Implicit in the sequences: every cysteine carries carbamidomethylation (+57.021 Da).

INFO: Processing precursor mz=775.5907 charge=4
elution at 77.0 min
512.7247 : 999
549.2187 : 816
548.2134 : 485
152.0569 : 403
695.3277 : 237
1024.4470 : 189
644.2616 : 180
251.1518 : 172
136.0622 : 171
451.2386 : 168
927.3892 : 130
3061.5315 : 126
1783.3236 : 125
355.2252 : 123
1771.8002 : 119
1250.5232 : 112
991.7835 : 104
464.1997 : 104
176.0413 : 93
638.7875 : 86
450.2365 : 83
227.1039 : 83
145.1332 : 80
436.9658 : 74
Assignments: [(644.2616, "y5"), (927.3892, "y7"), (464.1997, "y7++"), (1024.4470, "y8"), (512.7247, "y8++"), (1250.5232, "y10"), (251.1518, "b2"), (695.3277, "b13-H3PO4++"), (227.1039, "internal PE")]
Match: LHNGNAS[+79.9663]PPRVPS[+79.9663]PPPAPEPPWHCGDR (prob. 60%)
Precursor neutral mass: 3098.334 Da

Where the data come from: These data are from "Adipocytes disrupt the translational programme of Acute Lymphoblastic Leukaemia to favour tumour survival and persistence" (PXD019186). Sample organism: Homo sapiens. Conditions of this sample: strain: Nalm-6; material: leukaemia cells isolated from co-culture; health: acute lymphoblastic leukaemia; medium: RPMI 1640 with 10% FBS; extract: phosphopeptides (TiO2 enrichment). The peptides come from proteins digested with trypsin. Mass spectrometer: Q Exactive.